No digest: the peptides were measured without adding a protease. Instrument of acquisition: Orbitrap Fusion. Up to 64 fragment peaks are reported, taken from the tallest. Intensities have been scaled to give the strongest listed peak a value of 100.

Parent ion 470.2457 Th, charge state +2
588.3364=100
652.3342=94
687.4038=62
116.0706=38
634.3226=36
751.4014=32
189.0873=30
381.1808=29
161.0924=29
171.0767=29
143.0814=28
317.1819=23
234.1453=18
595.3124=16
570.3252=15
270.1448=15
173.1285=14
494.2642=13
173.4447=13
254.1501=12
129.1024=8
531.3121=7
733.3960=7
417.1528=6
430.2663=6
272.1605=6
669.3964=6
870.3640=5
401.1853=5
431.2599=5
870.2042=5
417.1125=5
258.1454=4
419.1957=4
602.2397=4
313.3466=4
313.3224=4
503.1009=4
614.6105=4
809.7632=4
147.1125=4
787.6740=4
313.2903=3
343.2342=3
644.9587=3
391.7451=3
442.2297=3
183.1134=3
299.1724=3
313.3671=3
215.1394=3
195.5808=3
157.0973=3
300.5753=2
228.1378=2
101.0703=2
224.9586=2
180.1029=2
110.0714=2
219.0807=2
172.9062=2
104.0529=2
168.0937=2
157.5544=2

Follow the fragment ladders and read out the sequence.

The precursor, m/z 470.2457 with charge state 2+, has neutral mass 938.477 Da.

y ladder, starting at 19.018 for water plus a proton, read from the C-terminus:
y1 147.1125: +128.0947 = K
y2 234.1453: +87.0328 = S
y3 381.1808: +147.0355 = M(+15.99)
y4 494.2642: +113.0834 = L/I
y5 595.3124: +101.0482 = T
y6 652.3342: +57.0218 = G
y7 751.4014: +99.0672 = V
Step from the final y ion to the whole peptide (MH+): 188.08 = possibly S + T

These steps get as far as <188.08>VGTLM(+15.99)SK, leaving the gaps open. Mass does not tell L from I, so L stands for either.

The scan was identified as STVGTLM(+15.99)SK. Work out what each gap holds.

Gap 188.08 -> ST (188.080)
Whole peptide: calculated 938.474 Da, measured 938.477.

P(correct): 99%
Matched peaks: 104.0529 M immonium; 129.1024 y1-18; 147.1125 y1; 157.0973 internal VG; 161.0924 a2; 171.0767 b2-18; 189.0873 b2; 215.1394 internal TL; 234.1453 y2; 254.1501 internal GTL-18; 258.1454 internal TVG; 270.1448 b3-18; 272.1605 internal GTL; 317.1819 y3-64; 381.1808 y3; 419.1957 internal GTLM(+15.99); 430.2663 y4-64; 494.2642 y4; 531.3121 y5-64; 588.3364 y6-64; 595.3124 y5; 634.3226 y6-18; 652.3342 y6; 687.4038 y7-64; 733.3960 y7-18; 751.4014 y7